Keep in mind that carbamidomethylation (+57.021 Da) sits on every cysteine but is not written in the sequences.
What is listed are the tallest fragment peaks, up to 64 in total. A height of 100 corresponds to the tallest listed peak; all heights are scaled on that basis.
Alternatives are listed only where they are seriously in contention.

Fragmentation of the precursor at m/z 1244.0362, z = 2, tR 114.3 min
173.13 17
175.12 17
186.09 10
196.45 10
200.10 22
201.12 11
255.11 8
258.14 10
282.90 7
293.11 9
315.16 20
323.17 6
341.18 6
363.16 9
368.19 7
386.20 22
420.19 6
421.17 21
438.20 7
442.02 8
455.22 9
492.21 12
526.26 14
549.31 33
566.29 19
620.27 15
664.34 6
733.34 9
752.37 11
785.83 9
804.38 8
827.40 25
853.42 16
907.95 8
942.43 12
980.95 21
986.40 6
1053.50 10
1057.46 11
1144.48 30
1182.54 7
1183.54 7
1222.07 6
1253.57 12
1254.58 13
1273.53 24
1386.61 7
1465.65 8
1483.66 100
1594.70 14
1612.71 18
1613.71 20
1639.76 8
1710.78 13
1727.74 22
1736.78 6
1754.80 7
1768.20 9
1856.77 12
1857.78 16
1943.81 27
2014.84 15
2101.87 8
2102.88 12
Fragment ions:
m/z 175.12: y_1+ +R
m/z 549.31: y_4+ +NFI
m/z 664.34: y_5+ +D
m/z 827.40: y_6+ +Y
m/z 942.43: y_7+ +D
m/z 1057.46: y_8+ +D
m/z 1144.48: y_9+ +S
m/z 1273.53: y_10+ +E
m/z 1386.61: y_11+ +L
m/z 1483.66: y_12+ +P
m/z 1612.71: y_13+ +E
m/z 1727.74: y_14+ +D
m/z 1856.77: y_15+ +E
m/z 1943.81: y_16+ +S
m/z 2014.84: y_17+ +A
m/z 2101.87: y_18+ +S
m/z 201.12: b_2+ +SL
m/z 315.16: b_3+ +N
m/z 386.20: b_4+ +A
m/z 1465.65: y_12-H2O+
m/z 1594.70: y_13-H2O+
m/z 368.19: b_4-H2O+
m/z 455.22: b_5-H2O+
m/z 526.26: b_6-H2O+
m/z 986.40: b_10-H2O+
m/z 173.13: a_2+
m/z 186.09: internal-NA
m/z 1613.71: y_13+ M+1
m/z 1857.78: y_15+ M+1
m/z 2102.88: y_18+ M+1
Sequences that fit: {"SLNASASEDEPLESDDYDNFIR": "90%"}
Mods: none
Molecular formula: C104H155N27O44
Precursor error: -5.7 ppm
Intensity explained: 61%
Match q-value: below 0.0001
From protein: Crystallin beta-gamma domain containing 1a (crybg1a, A0A671W128)
Position in protein: 1655-1676

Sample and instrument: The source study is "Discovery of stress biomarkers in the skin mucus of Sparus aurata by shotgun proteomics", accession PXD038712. In terms of species, the sample is from Sparus aurata. Recorded for this sample: material: skin mucus; treatment: repeated net-handling. The sample was digested using trypsin. Instrument = Q Exactive.